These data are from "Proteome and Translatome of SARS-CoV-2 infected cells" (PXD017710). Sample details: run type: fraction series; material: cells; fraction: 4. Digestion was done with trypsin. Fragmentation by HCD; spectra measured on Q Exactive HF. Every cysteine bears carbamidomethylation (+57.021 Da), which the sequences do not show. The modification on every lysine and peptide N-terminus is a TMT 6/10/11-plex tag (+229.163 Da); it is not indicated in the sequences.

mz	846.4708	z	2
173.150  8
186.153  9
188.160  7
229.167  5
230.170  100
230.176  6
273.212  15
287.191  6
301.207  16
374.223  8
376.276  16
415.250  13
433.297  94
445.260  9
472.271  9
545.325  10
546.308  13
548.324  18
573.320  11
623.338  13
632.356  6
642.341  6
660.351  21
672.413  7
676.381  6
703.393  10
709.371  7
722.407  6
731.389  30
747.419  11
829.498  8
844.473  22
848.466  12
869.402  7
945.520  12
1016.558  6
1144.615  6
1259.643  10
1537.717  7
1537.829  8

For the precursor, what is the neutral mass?
1690.927 Da, found by subtracting 1.00728 from the m/z and multiplying the difference by 2.

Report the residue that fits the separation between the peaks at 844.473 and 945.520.
The separation is 101.047, consistent with threonine (T) at residue mass 101.048.

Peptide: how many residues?
13 amino acid residues.

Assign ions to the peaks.
230.170 whole tag, 273.212 a1, 301.207 b1, 376.276 y1, 415.250 b2, 433.297 y2, 472.271 b3, 545.325 a4, 548.324 y3, 573.320 b4, 632.356 a5, 642.341 b5-18, 660.351 b5, 676.381 y4, 703.393 a6, 731.389 b6, 747.419 y5, 844.473 b7, 848.466 y6, 945.520 b8, 1016.558 b9, 1144.615 b10, 1259.643 b11

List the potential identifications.
ANGTSALTAQN(+0.98)GK
Chance of being right: 0.99
Competing matches: none